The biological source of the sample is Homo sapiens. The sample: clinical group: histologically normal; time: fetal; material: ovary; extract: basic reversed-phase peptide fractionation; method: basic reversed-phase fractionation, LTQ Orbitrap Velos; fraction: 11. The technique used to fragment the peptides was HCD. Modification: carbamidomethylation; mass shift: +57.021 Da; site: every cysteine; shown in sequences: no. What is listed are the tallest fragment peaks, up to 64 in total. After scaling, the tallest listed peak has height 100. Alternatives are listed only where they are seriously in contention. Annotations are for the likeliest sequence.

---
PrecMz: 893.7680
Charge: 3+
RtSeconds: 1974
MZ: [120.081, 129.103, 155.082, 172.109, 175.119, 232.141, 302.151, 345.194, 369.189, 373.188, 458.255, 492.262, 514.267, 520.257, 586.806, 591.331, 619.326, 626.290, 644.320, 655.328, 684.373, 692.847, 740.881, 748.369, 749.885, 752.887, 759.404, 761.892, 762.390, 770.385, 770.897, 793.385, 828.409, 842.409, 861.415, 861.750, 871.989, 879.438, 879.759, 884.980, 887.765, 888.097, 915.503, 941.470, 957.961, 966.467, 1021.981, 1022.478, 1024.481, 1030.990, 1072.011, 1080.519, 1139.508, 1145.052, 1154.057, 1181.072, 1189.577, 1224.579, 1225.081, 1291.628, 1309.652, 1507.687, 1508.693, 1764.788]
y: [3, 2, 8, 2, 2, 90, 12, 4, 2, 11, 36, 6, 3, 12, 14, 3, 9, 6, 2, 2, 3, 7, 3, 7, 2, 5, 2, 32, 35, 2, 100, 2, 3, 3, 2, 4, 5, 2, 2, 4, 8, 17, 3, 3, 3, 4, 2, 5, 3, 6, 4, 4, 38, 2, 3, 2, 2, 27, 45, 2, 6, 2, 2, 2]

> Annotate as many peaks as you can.
175.119 y1, 232.141 y2, 915.503 y8, 458.255 y8^2, 586.806 y11^2, 644.320 y12^2, 770.897 y14^2, 828.409 y15^2, 966.467 y17^2, 1030.990 y18^2, 1080.519 y19^2, 1154.057 y20^2, 1189.577 y21^2, 793.385 y21^3, 842.409 y22^3, 1291.628 y23^2, 861.415 y23^3, 155.082 b2, 302.151 b3, 373.188 b4, 520.257 b5, 619.326 b6, 748.369 b7, 1024.481 b9, 1139.508 b10, 1507.687 b13, 1764.788 b16, 1224.579 b22^2, 761.892 y14-18^2, 762.390 y14-17^2, 957.961 y17-17^2, 1021.981 y18-18^2, 1022.478 y18-17^2, 1072.011 y19-17^2, 1145.052 y20-18^2, 1181.072 y21-17^2, 345.194 a4, 492.262 a5, 591.331 a6, 887.765 precursor-18^3, 888.097 precursor-17^3, 369.189 internal DPR, 514.267 internal RELD, 626.290 internal PRDAAD, 120.081 immonium F, 861.750 y23^3 isotope, 1225.081 b22^2 isotope, 1508.693 b13 isotope

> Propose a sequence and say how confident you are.
PGFAFVEFEDPRDAADAVRELDGR
Confidence: secure